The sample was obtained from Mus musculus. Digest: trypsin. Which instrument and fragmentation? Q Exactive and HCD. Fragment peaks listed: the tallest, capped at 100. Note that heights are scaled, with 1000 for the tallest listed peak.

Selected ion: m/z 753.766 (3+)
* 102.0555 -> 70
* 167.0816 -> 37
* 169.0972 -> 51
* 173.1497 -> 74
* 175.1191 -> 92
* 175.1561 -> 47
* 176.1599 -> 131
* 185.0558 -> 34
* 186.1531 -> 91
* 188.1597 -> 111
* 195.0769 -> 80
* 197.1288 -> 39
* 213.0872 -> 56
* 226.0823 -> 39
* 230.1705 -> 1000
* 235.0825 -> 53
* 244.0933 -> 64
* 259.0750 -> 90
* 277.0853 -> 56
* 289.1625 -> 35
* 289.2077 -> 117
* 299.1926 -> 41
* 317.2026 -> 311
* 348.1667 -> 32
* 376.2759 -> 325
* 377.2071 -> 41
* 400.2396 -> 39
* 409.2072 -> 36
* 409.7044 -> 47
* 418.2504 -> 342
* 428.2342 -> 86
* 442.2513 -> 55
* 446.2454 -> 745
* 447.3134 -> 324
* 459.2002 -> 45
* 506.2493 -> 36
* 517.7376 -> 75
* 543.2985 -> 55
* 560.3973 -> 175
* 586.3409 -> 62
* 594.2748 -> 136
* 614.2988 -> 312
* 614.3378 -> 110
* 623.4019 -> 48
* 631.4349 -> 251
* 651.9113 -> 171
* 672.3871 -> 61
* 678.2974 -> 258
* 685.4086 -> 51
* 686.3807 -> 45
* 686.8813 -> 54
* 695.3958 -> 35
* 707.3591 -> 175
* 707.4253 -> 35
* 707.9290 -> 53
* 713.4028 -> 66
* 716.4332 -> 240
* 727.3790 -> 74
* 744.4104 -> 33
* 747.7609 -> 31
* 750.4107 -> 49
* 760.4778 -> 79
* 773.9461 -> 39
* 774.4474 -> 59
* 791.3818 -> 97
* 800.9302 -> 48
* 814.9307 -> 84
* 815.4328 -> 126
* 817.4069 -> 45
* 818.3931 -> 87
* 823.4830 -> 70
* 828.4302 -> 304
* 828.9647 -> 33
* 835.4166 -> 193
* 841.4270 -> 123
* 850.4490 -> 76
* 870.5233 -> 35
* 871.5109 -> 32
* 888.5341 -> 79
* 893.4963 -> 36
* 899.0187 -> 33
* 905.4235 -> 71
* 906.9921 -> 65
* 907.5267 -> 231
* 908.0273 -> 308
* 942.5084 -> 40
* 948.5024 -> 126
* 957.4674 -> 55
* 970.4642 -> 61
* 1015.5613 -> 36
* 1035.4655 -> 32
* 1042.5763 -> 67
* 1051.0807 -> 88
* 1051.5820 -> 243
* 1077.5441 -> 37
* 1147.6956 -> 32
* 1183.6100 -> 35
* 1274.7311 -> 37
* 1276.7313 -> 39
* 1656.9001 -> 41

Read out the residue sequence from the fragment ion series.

A neutral mass of 2258.276 Da follows from the precursor at m/z 753.766 with charge 3+.

Reading the y ions from the C-terminus, with water plus a proton (19.018) as the start:
y1 376.2759: +357.2581 = K(+229.16)
y2 447.3134: +71.0375 = A
y3 560.3973: +113.0839 = L/I
y4 631.4349: +71.0376 = A
y5 760.4778: +129.0429 = E
y6 888.5341: +128.0563 = Q
Subtract the last y ion from the whole peptide (MH+): 1370.75 = unidentified residues

b ladder, read from the N-terminal end, beginning with a proton (1.007):
b1 317.2026: +316.1953 = S with the terminal +229.16
b2 446.2454: +129.0428 = E
b3 543.2985: +97.0531 = P
b4 614.3378: +71.0393 = A
b5 713.4028: +99.0650 = V
b6 828.4302: +115.0274 = D
b7 957.4674: +129.0372 = E

Between the cleavages of b 957.4674 and y 888.5341, by the precursor mass: 414.29 = a gap that may be G + K(+229.16) (this step gives no order)

Result: [TMT6plex]-SEPAVDE[414.29 Da]QEALAK[TMT6plex], incomplete where a mass is shown. Each L may be isoleucine.

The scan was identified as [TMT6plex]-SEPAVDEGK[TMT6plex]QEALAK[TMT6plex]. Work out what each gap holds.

GK[TMT6plex] accounts for the 414.29 gap (calc. 414.279).
The whole peptide comes to 2258.273 Da, against 2258.276 measured.

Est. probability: 0.99
Labelled peaks:
imm. E: 102.0555
internal PA: 169.0972
tag ion: 230.1705
a1: 289.2077
b1: 317.2026
y1: 376.2759
a2: 418.2504
b2-H2O: 428.2342
b2: 446.2454
y2: 447.3134
b3: 543.2985
y3: 560.3973
a4: 586.3409
b4: 614.3378
y7 2+: 623.4019
y4: 631.4349
y8 2+: 651.9113
internal EGK[TMT6plex]Q: 672.3871
a5: 685.4086
b9 2+: 686.3807
b9 2+ isotope: 686.8813
b5-H2O: 695.3958
y9-H2O 2+: 707.4253
y9-H2O 2+ isotope: 707.9290
b5: 713.4028
y9 2+: 716.4332
precursor-H2O 3+: 747.7609
b10 2+: 750.4107
y5: 760.4778
y10 2+: 773.9461
y10 2+ isotope: 774.4474
b11 2+: 814.9307
b11 2+ isotope: 815.4328
y11 2+: 823.4830
b6: 828.4302
b12 2+: 850.4490
y6-H2O: 870.5233
y6-NH3: 871.5109
y6: 888.5341
y13-NH3 2+: 899.0187
b13 2+: 906.9921
y13 2+: 907.5267
y13 2+ isotope: 908.0273
b14 2+: 942.5084
b7: 957.4674